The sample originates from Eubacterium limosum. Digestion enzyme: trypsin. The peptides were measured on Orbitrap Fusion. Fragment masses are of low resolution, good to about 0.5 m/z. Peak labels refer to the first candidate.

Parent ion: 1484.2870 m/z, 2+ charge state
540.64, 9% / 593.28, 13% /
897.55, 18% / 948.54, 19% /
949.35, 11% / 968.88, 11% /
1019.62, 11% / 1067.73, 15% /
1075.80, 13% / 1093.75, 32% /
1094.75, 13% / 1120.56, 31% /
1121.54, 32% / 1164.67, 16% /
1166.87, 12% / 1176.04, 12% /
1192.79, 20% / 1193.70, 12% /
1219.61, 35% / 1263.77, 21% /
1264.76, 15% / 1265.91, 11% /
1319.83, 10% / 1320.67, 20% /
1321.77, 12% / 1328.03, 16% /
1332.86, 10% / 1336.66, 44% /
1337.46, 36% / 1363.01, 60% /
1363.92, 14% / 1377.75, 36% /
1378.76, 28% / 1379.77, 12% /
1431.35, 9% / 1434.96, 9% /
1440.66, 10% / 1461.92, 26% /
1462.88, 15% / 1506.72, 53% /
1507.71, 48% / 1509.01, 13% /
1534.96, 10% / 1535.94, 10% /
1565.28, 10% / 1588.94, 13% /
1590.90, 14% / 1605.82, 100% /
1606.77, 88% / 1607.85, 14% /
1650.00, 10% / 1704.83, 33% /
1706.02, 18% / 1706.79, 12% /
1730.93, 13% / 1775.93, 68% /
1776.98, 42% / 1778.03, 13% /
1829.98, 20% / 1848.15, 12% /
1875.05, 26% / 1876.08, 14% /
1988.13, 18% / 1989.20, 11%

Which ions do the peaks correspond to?
948.54 [y8], 949.35 [y8 13C], 1019.62 [y9], 1075.80 [b11-H2O], 1093.75 [b11], 1094.75 [b11 13C], 1120.56 [y10], 1164.67 [a12], 1192.79 [b12], 1193.70 [b12 13C], 1219.61 [y11], 1263.77 [b13], 1264.76 [b13 13C], 1320.67 [y12], 1321.77 [y12 13C], 1336.66 [y26^2+], 1363.01 [b14], 1363.92 [b14 13C], 1377.75 [y13], 1378.76 [y13 13C], 1434.96 [y28^2+], 1461.92 [b15], 1462.88 [b15 13C], 1506.72 [y14], 1507.71 [y14 13C], 1590.90 [b16], 1605.82 [y15], 1606.77 [y15 13C], 1704.83 [y16], 1706.02 [y16 13C], 1730.93 [b18-H2O], 1775.93 [y17], 1776.98 [y17 13C], 1848.15 [b19], 1875.05 [y18], 1876.08 [y18 13C], 1988.13 [y19], 1989.20 [y19 13C]

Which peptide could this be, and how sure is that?
VPVPTGSLTQLVAVVEGTVTAEQVNEAMK
Estimated probability: 0.99

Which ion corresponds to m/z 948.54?
The peak at m/z 948.54 is assigned to y8, which represents the last 8 residues (EQVNEAMK), charge 1+.

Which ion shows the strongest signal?
At m/z 1605.82: y15, corresponding to the last 15 residues (VEGTVTAEQVNEAMK), charge 1+.

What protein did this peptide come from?
Glyceraldehyde-3-phosphate dehydrogenase (gap, A0AAC9QQJ1), residues 237 to 265.

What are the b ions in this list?
b11, b12, b13, b14, b15, b16 and b19.